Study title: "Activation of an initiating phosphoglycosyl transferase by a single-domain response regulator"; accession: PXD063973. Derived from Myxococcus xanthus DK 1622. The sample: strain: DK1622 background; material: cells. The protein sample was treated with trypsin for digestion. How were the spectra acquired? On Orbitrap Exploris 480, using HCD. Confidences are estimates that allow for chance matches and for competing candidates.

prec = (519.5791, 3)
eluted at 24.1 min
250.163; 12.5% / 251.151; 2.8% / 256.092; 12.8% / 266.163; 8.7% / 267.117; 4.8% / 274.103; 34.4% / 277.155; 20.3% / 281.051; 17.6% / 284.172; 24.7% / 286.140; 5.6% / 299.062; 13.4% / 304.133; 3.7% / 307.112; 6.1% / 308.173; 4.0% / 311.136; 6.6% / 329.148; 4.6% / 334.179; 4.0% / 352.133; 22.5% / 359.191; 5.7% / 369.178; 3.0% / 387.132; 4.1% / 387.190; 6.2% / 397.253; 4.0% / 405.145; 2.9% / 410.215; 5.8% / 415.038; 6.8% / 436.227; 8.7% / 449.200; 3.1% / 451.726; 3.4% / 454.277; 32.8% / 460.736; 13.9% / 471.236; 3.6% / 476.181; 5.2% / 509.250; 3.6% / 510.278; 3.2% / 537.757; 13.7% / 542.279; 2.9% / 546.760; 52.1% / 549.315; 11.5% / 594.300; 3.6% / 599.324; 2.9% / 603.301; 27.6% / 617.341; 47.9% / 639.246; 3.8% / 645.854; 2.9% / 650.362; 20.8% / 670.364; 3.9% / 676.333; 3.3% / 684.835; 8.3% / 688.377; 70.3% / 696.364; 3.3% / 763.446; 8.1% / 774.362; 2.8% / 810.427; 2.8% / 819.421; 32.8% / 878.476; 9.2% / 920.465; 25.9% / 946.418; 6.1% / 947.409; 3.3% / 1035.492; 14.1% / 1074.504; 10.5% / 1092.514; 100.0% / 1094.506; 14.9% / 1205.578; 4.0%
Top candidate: GMYIGDTMAYGLHK
Est. probability: 99%
Calculated monoisotopic mass: 1555.7163 Da
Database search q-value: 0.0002
Protein: DNA gyrase subunit B (gyrB, O33367)
Protein positions: 37-50
Organism: Myxococcus xanthus
Fragment matches: 251.151 is int(LH), 256.092 is int(GDT-H2O), 266.163 is y2-H2O, 274.103 is int(GDT), 277.155 is int(YI), 284.172 is y2, 286.140 is int(IGD), 304.133 is int(TMA), 308.173 is int(GLH), 352.133 is b3, 387.190 is int(IGDT), 397.253 is y3, 405.145 is int(GDTM), 410.215 is y7++, 449.200 is int(YIGD), 451.726 is y8-H2O++, 454.277 is y4, 460.736 is y8++, 471.236 is int(YGLH), 537.757 is y10-H2O++, 546.760 is y10++, 594.300 is y11-H2O++, 603.301 is y11++, 617.341 is y5, 684.835 is y12++, 688.377 is y6, 819.421 is y7, 920.465 is y8, 1035.492 is y9, 1074.504 is y10-H2O, 1092.514 is y10